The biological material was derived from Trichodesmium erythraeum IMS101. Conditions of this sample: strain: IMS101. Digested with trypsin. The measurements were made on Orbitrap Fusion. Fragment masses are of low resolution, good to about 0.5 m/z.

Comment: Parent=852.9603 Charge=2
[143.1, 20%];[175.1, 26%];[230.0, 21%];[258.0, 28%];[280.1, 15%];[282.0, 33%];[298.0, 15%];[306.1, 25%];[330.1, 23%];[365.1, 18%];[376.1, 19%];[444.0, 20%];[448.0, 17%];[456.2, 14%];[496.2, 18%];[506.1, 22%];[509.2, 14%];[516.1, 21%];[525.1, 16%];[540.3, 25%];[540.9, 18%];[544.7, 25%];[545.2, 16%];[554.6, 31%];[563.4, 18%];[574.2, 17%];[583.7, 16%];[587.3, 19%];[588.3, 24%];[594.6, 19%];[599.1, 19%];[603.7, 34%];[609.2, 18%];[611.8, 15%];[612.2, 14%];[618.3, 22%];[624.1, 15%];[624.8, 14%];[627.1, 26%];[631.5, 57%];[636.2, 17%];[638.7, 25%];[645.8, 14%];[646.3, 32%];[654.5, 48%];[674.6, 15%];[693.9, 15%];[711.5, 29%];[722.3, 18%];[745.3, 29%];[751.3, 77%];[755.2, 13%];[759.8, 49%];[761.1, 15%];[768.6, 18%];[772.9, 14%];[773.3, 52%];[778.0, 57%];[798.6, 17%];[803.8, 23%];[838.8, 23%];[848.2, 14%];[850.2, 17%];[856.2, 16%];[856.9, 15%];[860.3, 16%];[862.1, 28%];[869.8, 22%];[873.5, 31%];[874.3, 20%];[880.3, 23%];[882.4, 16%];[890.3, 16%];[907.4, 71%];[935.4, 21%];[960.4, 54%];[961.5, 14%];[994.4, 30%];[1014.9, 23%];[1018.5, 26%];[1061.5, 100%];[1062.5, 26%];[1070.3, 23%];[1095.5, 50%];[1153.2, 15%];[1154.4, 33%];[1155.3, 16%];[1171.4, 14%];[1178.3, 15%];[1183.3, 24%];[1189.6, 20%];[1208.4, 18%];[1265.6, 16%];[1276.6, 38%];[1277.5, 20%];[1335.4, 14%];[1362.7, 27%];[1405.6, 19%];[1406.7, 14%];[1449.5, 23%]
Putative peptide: VSLESQTSQVETLKR [very strong, 99%]
PTMs: none | Theoretical neutral mass: 1703.9054 Da | Precursor mass error: +0.4 ppm | Share of listed intensity explained: 23% | Cleavages seen: 10 of 14 | Residues whose order the peaks leave open: V1-S2, E11-K14
Matched peaks: 175.1 [y1]; 646.3 [y5]; 745.3 [y6]; 873.5 [y7]; 960.4 [y8]; 1061.5 [y9]; 1189.6 [y10]; 1276.6 [y11]; 1405.6 [y12]; 759.8 [y13++]; 516.1 [b5]; 282.0 [b3-H2O]; 627.1 [b6-NH3]; 874.3 [y7 iso1]; 961.5 [y8 iso1]; 1062.5 [y9 iso1]; 1277.5 [y11 iso1]; 1406.7 [y12 iso1]